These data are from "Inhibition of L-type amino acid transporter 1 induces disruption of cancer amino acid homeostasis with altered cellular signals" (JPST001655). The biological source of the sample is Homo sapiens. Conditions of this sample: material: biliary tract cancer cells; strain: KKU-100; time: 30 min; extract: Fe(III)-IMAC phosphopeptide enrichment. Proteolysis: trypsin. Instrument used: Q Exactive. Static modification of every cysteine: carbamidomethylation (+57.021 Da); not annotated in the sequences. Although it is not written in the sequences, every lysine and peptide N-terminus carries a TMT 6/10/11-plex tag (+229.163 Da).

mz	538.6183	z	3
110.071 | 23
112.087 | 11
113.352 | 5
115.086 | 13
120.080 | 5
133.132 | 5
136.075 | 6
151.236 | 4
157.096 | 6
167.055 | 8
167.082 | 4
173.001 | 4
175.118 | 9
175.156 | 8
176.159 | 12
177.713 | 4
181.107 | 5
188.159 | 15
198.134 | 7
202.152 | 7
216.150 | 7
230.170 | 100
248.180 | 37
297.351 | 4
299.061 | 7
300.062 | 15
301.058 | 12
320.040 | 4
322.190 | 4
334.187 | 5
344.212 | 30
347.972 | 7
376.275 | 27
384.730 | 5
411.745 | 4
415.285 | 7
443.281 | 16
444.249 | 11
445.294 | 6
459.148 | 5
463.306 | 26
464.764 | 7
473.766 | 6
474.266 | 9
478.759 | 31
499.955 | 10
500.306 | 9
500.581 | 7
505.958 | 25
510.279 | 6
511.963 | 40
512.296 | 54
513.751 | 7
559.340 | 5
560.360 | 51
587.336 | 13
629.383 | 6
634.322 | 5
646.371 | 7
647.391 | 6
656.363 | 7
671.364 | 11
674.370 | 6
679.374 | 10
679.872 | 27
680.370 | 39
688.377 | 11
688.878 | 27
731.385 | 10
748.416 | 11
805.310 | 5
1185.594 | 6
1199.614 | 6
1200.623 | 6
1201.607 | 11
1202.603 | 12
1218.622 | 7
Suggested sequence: NVGSSGRS[Phospho]PSK (confidence 98%)
Chemical formula: C58[13C]8H115N18[15N]2O24P | Monoisotopic mass: 1612.8340 Da | Explained intensity: 40% | Cleavages seen: 10 of 10 | Source protein: Protein transport protein Sec61 subunit beta (SEC61B, P60468) | Measured neutral mass: 1612.833 Da | Specificity: one end was not made by the enzyme | Stretches of unproven order: none
Peak annotations:
112.087  Imm-R-NH3
230.170  cleaved tag
344.212  b1+
376.275  y1+
415.285  a2+
443.281  b2+
444.249  b7++
445.294  y2-H2O+
463.306  y2+
478.759  b8-H3PO4++
500.306  b3+
505.958  prec-H3PO4+++
559.340  a4+
560.360  y3+
587.336  b4+
629.383  y4-H3PO4+
646.371  a5+
656.363  b5-H2O+
674.370  b5+
731.385  b6+